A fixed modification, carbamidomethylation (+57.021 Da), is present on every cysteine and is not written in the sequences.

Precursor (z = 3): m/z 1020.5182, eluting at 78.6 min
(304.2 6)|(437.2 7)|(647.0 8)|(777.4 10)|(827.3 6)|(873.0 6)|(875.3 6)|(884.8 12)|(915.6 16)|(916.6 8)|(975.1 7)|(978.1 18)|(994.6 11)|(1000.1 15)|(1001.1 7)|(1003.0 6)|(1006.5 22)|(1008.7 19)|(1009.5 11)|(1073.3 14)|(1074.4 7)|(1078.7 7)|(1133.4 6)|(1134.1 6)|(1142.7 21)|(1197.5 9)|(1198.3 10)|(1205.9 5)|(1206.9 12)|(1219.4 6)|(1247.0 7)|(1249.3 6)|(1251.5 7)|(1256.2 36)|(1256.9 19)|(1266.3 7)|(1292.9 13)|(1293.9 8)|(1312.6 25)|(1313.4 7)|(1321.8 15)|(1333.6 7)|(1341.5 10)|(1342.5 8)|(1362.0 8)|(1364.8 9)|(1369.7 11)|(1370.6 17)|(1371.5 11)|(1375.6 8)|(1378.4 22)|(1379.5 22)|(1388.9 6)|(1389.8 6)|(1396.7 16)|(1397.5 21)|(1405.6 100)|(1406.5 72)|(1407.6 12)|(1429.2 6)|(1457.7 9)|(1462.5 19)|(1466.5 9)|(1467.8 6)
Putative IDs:
1) HLADIVQYNYTNVVDYVDREVLLTGK plus a sodium ion in place of a proton (+21.982 Da), site not determined | about even
Observed mass: 3058.533 Da
Annotation: {"304.2": "b3-H2O", "437.2": "b4", "647.0": "y11²⁺", "777.4": "b7", "884.8": "b15²⁺", "915.6": "y8", "916.6": "y8+i", "975.1": "y25³⁺", "994.6": "y17-H2O²⁺", "1006.5": "b17-H2O²⁺", "1073.3": "b18²⁺", "1205.9": "y20²⁺", "1292.9": "y11", "1293.9": "y11+i", "1312.6": "y22²⁺ or b22-H2O²⁺", "1321.8": "b22²⁺", "1378.4": "b23²⁺", "1405.6": "y24²⁺", "1457.7": "b25²⁺"}

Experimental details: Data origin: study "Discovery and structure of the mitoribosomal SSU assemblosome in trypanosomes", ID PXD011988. Biological source: Trypanosoma brucei brucei TREU927. Affinity-purified small subunit assembly intermediate of the Trypanosoma brucei mitochondrial ribosome was analysed by LC-MS/MS to inventory mitoribosomal proteins and maturation factors. The inventory supported a cryo-EM structure. No comparison groups are designed. Digestion of the proteins employed trypsin. Instrument of acquisition: LTQ Orbitrap Elite. MS2 resolution: low (0.5 m/z tolerance).